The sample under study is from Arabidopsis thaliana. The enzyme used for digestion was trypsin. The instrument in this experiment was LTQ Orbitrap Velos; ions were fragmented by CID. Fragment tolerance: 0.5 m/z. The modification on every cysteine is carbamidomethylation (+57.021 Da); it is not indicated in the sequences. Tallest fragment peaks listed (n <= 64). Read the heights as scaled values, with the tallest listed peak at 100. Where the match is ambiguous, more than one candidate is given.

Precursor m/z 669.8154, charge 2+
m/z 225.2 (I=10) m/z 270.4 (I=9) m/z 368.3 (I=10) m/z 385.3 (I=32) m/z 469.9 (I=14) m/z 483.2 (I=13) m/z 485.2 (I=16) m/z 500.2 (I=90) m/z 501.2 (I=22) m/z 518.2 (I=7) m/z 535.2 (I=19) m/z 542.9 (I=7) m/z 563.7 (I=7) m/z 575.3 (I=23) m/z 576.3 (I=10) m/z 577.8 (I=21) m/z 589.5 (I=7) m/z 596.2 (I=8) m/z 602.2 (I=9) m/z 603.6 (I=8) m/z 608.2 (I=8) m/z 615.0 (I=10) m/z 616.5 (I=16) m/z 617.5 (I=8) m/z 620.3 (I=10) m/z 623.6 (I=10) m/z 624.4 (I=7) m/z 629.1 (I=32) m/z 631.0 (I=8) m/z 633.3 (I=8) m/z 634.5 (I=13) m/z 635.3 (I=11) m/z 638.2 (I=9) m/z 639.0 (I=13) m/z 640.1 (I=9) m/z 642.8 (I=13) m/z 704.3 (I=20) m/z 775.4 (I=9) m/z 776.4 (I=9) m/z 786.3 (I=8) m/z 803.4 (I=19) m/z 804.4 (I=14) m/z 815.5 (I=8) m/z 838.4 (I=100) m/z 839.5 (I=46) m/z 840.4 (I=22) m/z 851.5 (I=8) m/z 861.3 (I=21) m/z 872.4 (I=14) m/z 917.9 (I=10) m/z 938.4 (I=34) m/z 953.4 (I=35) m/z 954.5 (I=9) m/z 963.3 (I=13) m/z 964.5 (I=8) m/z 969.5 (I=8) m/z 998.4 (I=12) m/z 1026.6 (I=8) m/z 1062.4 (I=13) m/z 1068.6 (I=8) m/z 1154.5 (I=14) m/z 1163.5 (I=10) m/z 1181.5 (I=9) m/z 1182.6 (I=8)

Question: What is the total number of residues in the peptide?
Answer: 14 residues long.

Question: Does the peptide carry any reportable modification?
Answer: Yes, this peptide has oxidation on M6.

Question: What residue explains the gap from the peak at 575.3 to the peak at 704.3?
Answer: The observed gap, 129.0, agrees with the residue mass of glutamate (E), 129.0.

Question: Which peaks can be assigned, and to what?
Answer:
| m/z | ion |
|---|---|
| 518.2 | y6 |
| 575.3 | y7 +G |
| 704.3 | y8 +E |
| 851.5 | y9 +M(+15.99) |
| 938.4 | y10 +S |
| 469.9 | y10^2 |
| 1154.5 | y12 +SE |
| 577.8 | y12^2 |
| 634.5 | y13^2 +I |
| 500.2 | y6-18 |
| 803.4 | b8-18 |
| 501.2 | y6-18+i |
| 576.3 | y7+i |

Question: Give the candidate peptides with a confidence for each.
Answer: AISESM(+15.99)EGSGAGVK (95%)

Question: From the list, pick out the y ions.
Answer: y6, y7, y8, y9, y10, y12 and y13.

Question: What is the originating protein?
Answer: DnaJ protein ERDJ2A (ERDJ2A, Q0WT48), residues 537 to 550 (shared; other genes: 3).

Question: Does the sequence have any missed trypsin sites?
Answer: No missed sites.

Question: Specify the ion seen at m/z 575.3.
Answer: Identity of m/z 575.3: y7 - the last 7 residues (GSGAGVK), charge 1+.